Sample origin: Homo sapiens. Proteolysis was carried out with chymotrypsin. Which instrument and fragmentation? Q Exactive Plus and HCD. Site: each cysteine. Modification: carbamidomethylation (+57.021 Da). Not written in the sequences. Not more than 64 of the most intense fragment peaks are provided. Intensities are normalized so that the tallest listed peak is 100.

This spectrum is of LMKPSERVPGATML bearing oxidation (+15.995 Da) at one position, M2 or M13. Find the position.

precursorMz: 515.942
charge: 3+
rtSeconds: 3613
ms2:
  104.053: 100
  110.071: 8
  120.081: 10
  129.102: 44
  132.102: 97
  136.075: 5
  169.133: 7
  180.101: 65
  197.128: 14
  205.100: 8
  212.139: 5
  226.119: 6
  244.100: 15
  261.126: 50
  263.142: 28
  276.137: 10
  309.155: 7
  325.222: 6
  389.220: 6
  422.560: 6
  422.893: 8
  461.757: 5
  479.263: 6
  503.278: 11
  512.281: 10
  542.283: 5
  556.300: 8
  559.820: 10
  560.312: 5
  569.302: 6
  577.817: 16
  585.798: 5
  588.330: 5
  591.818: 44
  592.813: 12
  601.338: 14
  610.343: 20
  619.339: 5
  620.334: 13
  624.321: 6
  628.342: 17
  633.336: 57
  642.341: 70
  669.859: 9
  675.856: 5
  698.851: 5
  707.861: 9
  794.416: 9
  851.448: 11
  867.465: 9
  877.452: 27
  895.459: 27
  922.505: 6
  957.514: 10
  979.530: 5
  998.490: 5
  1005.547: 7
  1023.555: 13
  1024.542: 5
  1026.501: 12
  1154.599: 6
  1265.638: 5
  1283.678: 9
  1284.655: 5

A modification at M2 accounts for b2 at 261.126, y2 at 263.142 and b11^2 at 591.818, whereas one at M13 does not. Site: M2. Peptide: LM(ox)KPSERVPGATML.

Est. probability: 99%
Identified fragments: 132.10 y1, 263.14 y2, 261.13 b2, 389.22 b3, 957.51 b8, 479.26 b8^2, 556.30 b10^2, 591.82 b11^2, 1283.68 b12, 642.34 b12^2, 707.86 b13^2, 197.13 b2-CH4SO, 325.22 b3-CH4SO, 633.34 b12-H2O^2, 698.85 b13-H2O^2, 226.12 internal PGA, 276.14 internal M(ox)K, 569.30 internal PSERV, 104.05 imm(M)